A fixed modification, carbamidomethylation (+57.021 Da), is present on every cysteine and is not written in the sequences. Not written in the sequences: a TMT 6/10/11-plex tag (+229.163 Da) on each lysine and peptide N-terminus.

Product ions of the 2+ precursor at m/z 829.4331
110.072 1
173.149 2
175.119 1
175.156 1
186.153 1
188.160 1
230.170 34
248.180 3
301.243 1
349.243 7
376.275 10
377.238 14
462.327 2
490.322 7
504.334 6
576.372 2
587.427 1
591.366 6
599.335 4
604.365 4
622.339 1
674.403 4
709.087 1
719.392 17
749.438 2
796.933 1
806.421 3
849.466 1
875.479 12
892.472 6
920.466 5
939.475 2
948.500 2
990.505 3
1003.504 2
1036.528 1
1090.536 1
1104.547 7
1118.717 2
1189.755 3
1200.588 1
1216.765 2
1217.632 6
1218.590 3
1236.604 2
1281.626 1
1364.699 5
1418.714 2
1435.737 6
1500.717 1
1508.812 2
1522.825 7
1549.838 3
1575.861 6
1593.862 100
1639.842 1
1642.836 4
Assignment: FLNDSNM[Oxidation]SQK, 99%
Mods: oxidation on M7 | Intensity explained: 49% | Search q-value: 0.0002 | Precursor neutral mass: 1656.852 Da
Peak assignments:
  230.170 tag ion
  349.243 a1
  376.275 y1
  377.238 b1
  462.327 a2
  490.322 b2
  504.334 y2
  576.372 a3
  591.366 y3
  604.365 b3
  674.403 y4-CH4SO
  719.392 b4
  806.421 b5
  875.479 y6-CH4SO
  892.472 a6
  920.466 b6
  939.475 y6
  990.505 y7-CH4SO
  1003.504 b7-CH4SO
  1090.536 b8-CH4SO
  1104.547 y8-CH4SO
  1217.632 y9-CH4SO
  1218.590 b9-CH4SO
  1281.626 y9

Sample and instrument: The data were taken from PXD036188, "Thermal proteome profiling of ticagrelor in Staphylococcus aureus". The sample was obtained from Staphylococcus aureus. Recorded for this sample: tmt mix: ticagrelor doses and temperatures (2D thermal proteome profiling). Proteolytic enzyme: trypsin. Tandem mass spectra were obtained on Q Exactive.